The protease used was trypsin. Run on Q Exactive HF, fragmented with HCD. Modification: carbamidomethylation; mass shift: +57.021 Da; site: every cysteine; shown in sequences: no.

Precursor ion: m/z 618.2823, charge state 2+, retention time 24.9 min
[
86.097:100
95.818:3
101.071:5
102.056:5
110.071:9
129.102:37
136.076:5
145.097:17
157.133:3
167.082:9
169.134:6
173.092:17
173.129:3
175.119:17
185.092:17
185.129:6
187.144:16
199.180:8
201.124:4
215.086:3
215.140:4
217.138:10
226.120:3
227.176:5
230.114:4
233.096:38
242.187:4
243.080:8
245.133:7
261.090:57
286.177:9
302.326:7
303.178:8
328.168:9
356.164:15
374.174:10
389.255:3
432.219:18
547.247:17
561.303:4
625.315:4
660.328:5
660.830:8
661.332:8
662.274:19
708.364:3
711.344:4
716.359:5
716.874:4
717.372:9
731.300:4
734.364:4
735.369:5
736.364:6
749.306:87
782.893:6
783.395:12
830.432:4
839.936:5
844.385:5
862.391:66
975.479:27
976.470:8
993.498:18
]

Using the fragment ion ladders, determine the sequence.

The neutral mass is 1234.550 Da for the 2+ precursor at m/z 618.2823.

We read the y series from the C-terminus, starting from water plus a proton (19.018):
y1 175.119: +156.101 = R
y 303.178: +128.059 = perhaps Q, or A + G (order unknown)
y 432.219: +129.041 = E
y 547.247: +115.028 = D
y 662.274: +115.027 = D
y 749.306: +87.032 = S
y 862.391: +113.085 = L/I
y 975.479: +113.088 = L/I
Between the last y ion and the whole peptide (MH+): 260.08 = perhaps E + M (order unknown)

The b ions, taken from the N-terminus, build up from a proton (1.007):
b2 261.090: +260.083 = perhaps E + M (order unknown)
b3 374.174: +113.084 = L/I

From these steps alone: [260.083 Da]LLSDDE[128.059 Da]R. L = Leu or Ile.

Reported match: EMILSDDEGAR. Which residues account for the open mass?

260.083 = EM (calculated 260.083)
128.059 = GA (calculated 128.059)
The whole peptide comes to 1234.550 Da, against 1234.550 measured.

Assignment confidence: 0.99
Peak annotations:
ion	m/z
y1	175.119
y3	303.178
y4	432.219
y5	547.247
y6	662.274
y7	749.306
y8	862.391
y9	975.479
b2	261.090
b3	374.174
y7-H2O	731.300
y8-H2O	844.385
b2-H2O	243.080
b3-H2O	356.164
a1	102.056
a2	233.096
internal LS-CO	173.129
internal IL-CO	199.180
internal LS	201.124
internal MI-CO	217.138
internal IL	227.176
internal MI	245.133
L/I immonium	86.097